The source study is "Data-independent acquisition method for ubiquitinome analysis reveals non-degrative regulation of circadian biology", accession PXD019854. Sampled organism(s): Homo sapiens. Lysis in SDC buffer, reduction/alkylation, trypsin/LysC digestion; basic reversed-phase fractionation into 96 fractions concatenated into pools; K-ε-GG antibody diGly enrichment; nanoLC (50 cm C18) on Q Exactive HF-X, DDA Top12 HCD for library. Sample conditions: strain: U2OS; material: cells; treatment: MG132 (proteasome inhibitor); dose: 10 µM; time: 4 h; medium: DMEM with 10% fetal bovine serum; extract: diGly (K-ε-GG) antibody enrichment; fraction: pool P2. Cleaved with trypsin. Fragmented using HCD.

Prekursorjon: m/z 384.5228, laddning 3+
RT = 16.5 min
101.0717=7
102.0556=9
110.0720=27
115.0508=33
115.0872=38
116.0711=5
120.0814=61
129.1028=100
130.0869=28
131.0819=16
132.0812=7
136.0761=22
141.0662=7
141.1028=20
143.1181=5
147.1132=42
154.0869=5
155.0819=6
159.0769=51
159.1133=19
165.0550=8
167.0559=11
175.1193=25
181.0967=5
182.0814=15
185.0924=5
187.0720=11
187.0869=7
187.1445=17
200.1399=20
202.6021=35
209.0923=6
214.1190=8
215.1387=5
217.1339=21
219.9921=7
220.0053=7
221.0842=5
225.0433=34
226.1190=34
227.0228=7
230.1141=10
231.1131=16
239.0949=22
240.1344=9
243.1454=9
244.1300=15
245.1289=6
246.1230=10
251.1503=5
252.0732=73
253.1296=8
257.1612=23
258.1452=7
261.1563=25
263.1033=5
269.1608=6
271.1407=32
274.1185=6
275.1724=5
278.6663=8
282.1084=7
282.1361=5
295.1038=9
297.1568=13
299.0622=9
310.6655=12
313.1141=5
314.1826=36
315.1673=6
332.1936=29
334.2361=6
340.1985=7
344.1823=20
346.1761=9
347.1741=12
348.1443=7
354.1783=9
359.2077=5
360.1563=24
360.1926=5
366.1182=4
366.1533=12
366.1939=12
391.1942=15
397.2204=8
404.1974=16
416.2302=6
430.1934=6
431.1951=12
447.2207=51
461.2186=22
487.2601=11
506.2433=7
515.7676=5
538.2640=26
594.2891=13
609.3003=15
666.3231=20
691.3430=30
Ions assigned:
y1	147.1132
y2	261.1563
y2^2	131.0819
y3	332.1936
y4	447.2207
y5	594.2891
y6	691.3430
y6^2	346.1761
b2	314.1826
b3	461.2186
b3^2	231.1131
y1-H2O	129.1028
y1-NH3	130.0869
y2-H2O	243.1454
y2-NH3	244.1300
y3-NH3	315.1673
y4-NH3	430.1934
b2-NH3	297.1568
b3-CH4SO	397.2204
PFD internal	360.1563
PFDA internal	431.1951
imm F	120.0814
Proposed sequence: AK[+114.0429]M[+15.9949]PFDANK
Confidence: 99%
Could also be: -
Monoisotopic mass: 1150.5441 Da | Precursor mass error: +2.1 ppm | Matched intensity: 35% | Backbone bonds with an ion: 7 of 8 | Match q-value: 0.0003 | Source protein: Beta-catenin-like protein 1 (CTNNBL1, Q8WYA6) | Residues: 251-259 | Stretches of unproven order: A1-K2